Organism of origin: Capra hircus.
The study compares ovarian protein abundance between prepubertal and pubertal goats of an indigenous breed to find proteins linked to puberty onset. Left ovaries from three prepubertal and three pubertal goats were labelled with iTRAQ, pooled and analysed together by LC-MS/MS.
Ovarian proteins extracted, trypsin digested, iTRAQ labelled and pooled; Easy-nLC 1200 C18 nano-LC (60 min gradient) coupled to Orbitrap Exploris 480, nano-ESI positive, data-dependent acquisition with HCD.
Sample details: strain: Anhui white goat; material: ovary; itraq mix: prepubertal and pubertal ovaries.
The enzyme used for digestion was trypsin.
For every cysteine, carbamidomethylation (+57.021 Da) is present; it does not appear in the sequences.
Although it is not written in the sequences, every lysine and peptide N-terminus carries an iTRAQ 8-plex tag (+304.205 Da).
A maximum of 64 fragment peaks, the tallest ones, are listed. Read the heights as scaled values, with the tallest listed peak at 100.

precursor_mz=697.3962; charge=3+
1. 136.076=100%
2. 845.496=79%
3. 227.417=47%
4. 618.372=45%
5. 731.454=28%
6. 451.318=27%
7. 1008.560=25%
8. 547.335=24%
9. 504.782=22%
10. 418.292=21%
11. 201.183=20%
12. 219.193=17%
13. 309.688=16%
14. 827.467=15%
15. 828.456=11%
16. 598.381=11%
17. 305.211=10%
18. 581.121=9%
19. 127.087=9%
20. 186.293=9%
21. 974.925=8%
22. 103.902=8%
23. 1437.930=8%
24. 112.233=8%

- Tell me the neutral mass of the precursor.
  Using (m/z − 1.00728) × 3, the mass is 2089.167 Da.

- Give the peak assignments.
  [(451.318, "y1 +K"), (598.381, "y2 +F"), (418.292, "b1 +L"), (547.335, "b2 +E"), (618.372, "b3 +A"), (731.454, "b4 +I"), (845.496, "b5 +N"), (1008.560, "b6 +Y"), (136.076, "imm(Y)"), (305.211, "cleaved tag")]

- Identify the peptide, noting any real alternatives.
  LEAINYLAAGGDFK
P(correct): 0.99
Next best: none found

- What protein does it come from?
  Galectin (A0A8C2Y3U7), residues 218 to 231; number of other genes with the same peptide: 2.

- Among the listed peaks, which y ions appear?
  y1 and y2.